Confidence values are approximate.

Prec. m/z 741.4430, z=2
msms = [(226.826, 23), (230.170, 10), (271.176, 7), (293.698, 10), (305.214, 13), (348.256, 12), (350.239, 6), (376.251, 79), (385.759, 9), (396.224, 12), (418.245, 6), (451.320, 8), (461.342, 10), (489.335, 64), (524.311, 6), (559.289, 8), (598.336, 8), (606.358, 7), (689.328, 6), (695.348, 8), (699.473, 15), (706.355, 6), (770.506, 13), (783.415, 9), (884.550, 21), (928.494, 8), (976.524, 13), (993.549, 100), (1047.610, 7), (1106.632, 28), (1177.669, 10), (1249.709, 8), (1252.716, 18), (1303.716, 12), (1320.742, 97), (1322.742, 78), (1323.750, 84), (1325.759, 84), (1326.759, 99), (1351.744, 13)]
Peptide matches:
1. (tmtpro)-AIPLANYFIR | 99%
Precursor mass error: -0.8 ppm
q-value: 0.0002
From protein: Uncharacterized protein (Bd3832, Q6MGT9)
Location: 243-252
Neutral mass: 1480.871 Da
Peak assignments: y2-NH3 271.176, cleaved tag 305.214, a1 348.256, b1 376.251, internal PLAN 396.224, y3-NH3 418.245, a2 461.342, b2 489.335, internal PLANY 559.289, y4 598.336, y5-NH3 695.348, b4 699.473, internal PLANYF 706.355, b5 770.506, y6 783.415, b6 884.550, y8-NH3 976.524, y8 993.549, b7 1047.610, y9 1106.632, b8-NH3 1177.669

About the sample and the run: Organism: Bdellovibrio bacteriovorus HD100. Experimental condition: strain: HD100 and K-12 MG1655; material: cell pellet; genotype: wild type; medium: Ca/HEPES buffer. Protein cleavage by trypsin. Instrument for these spectra: Orbitrap Fusion Lumos.